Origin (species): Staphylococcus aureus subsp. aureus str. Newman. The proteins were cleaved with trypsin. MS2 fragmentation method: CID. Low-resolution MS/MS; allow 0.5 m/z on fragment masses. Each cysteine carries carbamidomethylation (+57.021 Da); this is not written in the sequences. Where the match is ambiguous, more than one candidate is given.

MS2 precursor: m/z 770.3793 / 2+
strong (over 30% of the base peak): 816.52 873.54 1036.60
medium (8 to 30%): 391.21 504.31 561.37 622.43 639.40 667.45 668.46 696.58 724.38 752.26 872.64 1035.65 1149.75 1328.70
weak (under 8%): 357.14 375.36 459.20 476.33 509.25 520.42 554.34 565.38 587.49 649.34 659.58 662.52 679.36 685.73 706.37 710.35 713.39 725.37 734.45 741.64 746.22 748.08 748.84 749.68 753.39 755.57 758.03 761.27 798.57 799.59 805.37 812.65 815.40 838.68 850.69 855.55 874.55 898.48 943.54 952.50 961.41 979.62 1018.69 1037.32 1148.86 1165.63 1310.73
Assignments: y3 = 375.36 | y4 = 561.37 | y5 = 662.52 | y7 = 816.52 | y8 = 873.54 | y9 = 1036.60 | y10 = 1149.75 | b3 = 391.21 | b4 = 504.31 | b5 = 667.45 | b6 = 724.38 | b9 = 979.62 | b10 = 1165.63 | b11 = 1328.70 | y7-H2O = 798.57 | y8-H2O = 855.55 | b5-H2O = 649.34 | b6-H2O = 706.37 | b11-H2O = 1310.73 | a4 = 476.33 | a5 = 639.40 | b6 13C = 725.37 | y8 13C = 874.55
Sequence: FGWLYGPGTWYGK(+8)
Reliability: 99%
Calculated mass: 1538.7438 Da
Mass error: +0.2 ppm
Explained intensity: 69%
Bond coverage: 8 of 12
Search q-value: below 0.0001
Source protein: NAD dependent epimerase/dehydratase family protein (NWMN_2341, A0A0H3KIN8)
Position in protein: 164-176
Species: Staphylococcus aureus
Measured neutral mass: 1538.744 Da